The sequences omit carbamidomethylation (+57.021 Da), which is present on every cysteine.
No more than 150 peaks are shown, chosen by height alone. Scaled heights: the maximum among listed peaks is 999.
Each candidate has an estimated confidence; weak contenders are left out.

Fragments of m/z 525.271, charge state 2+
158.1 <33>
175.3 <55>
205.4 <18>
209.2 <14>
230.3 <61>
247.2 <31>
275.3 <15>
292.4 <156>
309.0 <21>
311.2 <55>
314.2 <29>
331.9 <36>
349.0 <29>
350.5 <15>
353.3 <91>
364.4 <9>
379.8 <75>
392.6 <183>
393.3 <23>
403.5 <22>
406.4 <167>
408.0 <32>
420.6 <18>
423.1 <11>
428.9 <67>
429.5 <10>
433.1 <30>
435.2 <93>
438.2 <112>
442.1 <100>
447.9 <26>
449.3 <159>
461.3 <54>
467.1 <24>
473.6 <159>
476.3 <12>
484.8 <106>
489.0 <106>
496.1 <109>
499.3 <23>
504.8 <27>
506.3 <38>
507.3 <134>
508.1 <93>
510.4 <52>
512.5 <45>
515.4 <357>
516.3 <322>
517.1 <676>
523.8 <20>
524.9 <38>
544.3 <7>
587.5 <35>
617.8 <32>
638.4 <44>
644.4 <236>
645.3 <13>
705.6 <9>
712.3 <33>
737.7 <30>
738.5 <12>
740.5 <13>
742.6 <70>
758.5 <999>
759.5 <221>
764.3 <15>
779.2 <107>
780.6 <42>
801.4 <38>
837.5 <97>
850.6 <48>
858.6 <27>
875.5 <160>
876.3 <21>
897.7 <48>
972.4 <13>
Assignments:
- y1 +R, 175.3
- y5, 587.5
- y6 +G, 644.4
- y7 +N, 758.5
- y7 2+, 379.8
- b2 +YK, 292.4
- b3 +N, 406.4
- b8, 875.5
- y1-NH3, 158.1
- b7-H2O, 742.6
- b8-NH3, 858.6
- y6 iso1, 645.3
- y7 iso1, 759.5
- b8 iso1, 876.3
Proposed sequence: YKNGPTVDR
Confidence in the match: high
Next best: -
Mods: none; Chemical formula: C45H72N14O15; Calculated mass: 1048.5302 Da; Intensity explained: 35%; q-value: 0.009; Residues the ladder does not order: Y1-K2, P5-D8

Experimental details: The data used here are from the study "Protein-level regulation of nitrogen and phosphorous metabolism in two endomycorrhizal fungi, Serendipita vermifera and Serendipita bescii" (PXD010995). The sample comes from Serendipita vermifera MAFF 305830. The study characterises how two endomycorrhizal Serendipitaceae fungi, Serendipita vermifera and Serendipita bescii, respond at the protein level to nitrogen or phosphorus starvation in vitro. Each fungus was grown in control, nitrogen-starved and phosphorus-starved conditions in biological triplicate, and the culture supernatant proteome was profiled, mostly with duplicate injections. Sample details: method: 2D LC-MS/MS, LTQ Orbitrap. The digesting enzyme was trypsin. Fragment m/z values are accurate only to about 0.5.